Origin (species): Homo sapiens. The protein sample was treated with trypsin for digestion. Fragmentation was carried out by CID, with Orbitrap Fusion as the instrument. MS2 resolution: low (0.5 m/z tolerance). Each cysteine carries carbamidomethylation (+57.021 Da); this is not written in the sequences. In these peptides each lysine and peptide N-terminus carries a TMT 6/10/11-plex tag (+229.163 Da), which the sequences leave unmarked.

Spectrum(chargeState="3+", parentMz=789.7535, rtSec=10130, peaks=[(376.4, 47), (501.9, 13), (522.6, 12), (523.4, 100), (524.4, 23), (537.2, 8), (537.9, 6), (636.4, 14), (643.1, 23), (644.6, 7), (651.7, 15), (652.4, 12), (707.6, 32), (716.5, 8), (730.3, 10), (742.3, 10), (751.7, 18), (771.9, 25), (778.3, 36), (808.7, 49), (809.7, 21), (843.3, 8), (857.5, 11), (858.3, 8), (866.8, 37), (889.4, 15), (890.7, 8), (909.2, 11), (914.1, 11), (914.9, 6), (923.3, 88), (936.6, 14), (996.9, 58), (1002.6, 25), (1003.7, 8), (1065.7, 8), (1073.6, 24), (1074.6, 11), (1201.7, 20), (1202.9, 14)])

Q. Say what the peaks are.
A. 376.4 y1 +K; 523.4 y2 +F; 636.4 y3 +I; 751.7 y4 +D; 808.7 y5 +G; 936.6 y6 +Q; 1065.7 y7 +E; 742.3 b4; 889.4 b5 +F; 1002.6 b6 +L; 1073.6 b7 +A; 1201.7 b8 +Q; 651.7 b9(2+) +T; 716.5 b10(2+) +E; 866.8 b13(2+) +QGD; 923.3 b14(2+) +I; 996.9 b15(2+) +F; 643.1 b9-H2O(2+); 707.6 b10-H2O(2+); 857.5 b13-H2O(2+); 914.1 b14-H2O(2+); 524.4 y2 13C; 809.7 y5 13C; 1003.7 b6 13C; 1074.6 b7 13C; 1202.9 b8 13C

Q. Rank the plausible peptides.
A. SMFFFLAQTEQGDIFK (0.99)

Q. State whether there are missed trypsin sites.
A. Missed cleavages: none.

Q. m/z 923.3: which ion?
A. m/z 923.3: b14(2+), the first 14 residues (SMFFFLAQTEQGDI), charge 2+.

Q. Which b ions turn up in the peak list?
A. b4, b5, b6, b7, b8, b9, b10, b13, b14 and b15.

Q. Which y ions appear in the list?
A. y1, y2, y3, y4, y5, y6 and y7.